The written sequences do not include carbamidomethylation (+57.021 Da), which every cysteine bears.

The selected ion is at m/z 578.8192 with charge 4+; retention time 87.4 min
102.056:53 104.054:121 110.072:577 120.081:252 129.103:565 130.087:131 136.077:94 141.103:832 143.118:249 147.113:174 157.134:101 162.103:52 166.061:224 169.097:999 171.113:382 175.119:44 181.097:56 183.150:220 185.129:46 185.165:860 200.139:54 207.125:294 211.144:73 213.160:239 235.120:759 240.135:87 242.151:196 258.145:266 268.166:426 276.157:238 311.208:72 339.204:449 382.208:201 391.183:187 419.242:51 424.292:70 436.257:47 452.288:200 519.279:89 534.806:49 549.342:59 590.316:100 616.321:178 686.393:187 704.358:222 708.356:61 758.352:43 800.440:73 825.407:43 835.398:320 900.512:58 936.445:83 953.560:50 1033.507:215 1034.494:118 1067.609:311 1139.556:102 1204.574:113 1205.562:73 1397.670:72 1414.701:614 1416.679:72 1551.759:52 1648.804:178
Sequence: IVPAVAIPHPLGNPTMNAKDEK (98%)
Calculated mass: 2311.2358 Da
Intensity explained: 54%
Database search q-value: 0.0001
Measured neutral mass: 2311.248 Da
Residues whose order the peaks leave open: I1-V2, P3-I7, P10-L11, G12-N13
Assigned peaks:
m/z 185.17: a2
m/z 1414.70: y13
m/z 110.07: imm(H)
m/z 129.10: y1-H2O
m/z 339.20: PAVA internal
m/z 268.17: VPA internal
m/z 835.40: y7
m/z 258.15: y2-H2O
m/z 213.16: b2
m/z 276.16: y2
m/z 704.36: y6
m/z 1033.51: y9
m/z 382.21: PLGN internal
m/z 452.29: PAVAI internal
m/z 242.15: AVA internal
m/z 391.18: y3
m/z 616.32: PHPLGN internal
m/z 1648.80: y15
m/z 147.11: y1
m/z 130.09: y1-NH3
m/z 104.05: imm(M)
m/z 1204.57: y11
m/z 590.32: y5
m/z 519.28: y4
m/z 936.45: y8
m/z 1397.67: y13-NH3
m/z 549.34: PAVAIP internal
m/z 102.06: imm(E)
m/z 1551.76: y14
m/z 419.24: AIPH internal

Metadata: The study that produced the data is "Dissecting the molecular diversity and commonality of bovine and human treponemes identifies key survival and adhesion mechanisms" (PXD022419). Sample conditions: organism: Treponema sp. T19; material: cell pellet. Digestion protease: trypsin. What were the spectra measured on? Q Exactive.